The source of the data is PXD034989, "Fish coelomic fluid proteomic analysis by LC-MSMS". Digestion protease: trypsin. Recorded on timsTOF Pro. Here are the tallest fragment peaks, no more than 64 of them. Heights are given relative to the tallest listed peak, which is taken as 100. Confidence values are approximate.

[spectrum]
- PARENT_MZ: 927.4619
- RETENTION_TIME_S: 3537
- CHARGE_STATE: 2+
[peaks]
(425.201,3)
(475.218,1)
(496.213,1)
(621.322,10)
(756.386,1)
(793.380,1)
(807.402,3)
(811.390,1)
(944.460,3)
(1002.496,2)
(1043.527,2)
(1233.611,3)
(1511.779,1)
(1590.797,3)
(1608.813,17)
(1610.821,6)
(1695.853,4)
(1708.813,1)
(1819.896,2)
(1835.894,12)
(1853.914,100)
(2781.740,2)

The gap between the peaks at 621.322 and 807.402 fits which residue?
Taking the difference yields 186.080, in agreement with tryptophan (W), residue mass 186.079.

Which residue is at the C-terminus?
Lysine, i.e. K.

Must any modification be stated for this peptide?
Modifications to report: none.

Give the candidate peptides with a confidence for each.
TGSPNGPSLVHWPVYDK, 99%

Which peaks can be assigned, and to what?
425.201	y3
475.218	internal-PVYD
496.213	b6-18
621.322	y5
756.386	y13(2+)
793.380	b9-18
807.402	y6
811.390	b9
944.460	y7
1043.527	y8
1233.611	b12
1511.779	y13
1590.797	y14-18
1608.813	y14
1695.853	y15
1853.914	parent

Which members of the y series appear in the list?
y3, y5, y6, y7, y8, y13, y14 and y15.

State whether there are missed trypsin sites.
There are none.

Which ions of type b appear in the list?
b9 and b12.